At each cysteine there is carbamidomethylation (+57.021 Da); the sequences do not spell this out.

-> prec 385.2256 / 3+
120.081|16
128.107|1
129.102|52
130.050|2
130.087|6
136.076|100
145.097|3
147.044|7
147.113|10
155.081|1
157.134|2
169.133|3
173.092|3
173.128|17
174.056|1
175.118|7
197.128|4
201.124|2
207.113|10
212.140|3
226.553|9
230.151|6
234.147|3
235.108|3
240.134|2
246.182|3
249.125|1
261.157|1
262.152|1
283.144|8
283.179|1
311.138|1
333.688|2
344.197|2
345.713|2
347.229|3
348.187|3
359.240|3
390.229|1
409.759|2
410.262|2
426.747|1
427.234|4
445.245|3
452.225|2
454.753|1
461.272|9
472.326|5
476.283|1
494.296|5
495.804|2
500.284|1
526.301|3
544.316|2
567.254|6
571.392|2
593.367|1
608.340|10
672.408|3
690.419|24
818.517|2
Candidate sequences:
* YATKPVFTVK (confident, 99%)
Modified residues: none | Precursor mass error: +0.6 ppm | Backbone bonds with an ion: 9 of 9 | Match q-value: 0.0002 | Protein match: CBS domain-containing protein (CBS1_02910, A0ABX5QR05) | Protein positions: 95-104 | Species: Fervidobacterium changbaicum | Order not shown by the fragments: none
Identified fragments:
  120.081 Imm-F
  129.102 y1-18
  130.087 y1-17
  136.076 Imm-Y
  145.097 AT-28 internal
  147.113 y1
  155.081 AT-18 internal
  169.133 PV-28 internal
  173.092 AT internal
  173.128 TV-28 internal
  197.128 PV internal
  201.124 TV internal
  207.113 a2
  212.140 TK-18 internal
  230.151 TK internal
  235.108 b2
  246.182 y2
  249.125 FT internal
  344.197 PVF internal
  345.713 y6^2
  347.229 y3
  409.759 y7^2
  445.245 PVFT internal
  476.283 y4-18
  494.296 y4
  495.804 y9^2
  544.316 PVFTV internal
  593.367 y5
  672.408 y6-18
  690.419 y6
  818.517 y7

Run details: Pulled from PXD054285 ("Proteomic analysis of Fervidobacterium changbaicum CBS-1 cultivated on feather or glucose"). The sample originates from Fervidobacterium changbaicum. Comparative shotgun proteomics of the thermophilic bacterium Fervidobacterium changbaicum CBS-1 grown anaerobically on chicken feather or glucose as sole carbon source. Cellular proteome and exoproteome were analysed to find enzymes involved in feather keratin degradation. Sample details: strain: CBS-1; genome: CP026721. The proteins had been digested by trypsin. The mass spectrometer was Orbitrap Exploris 480.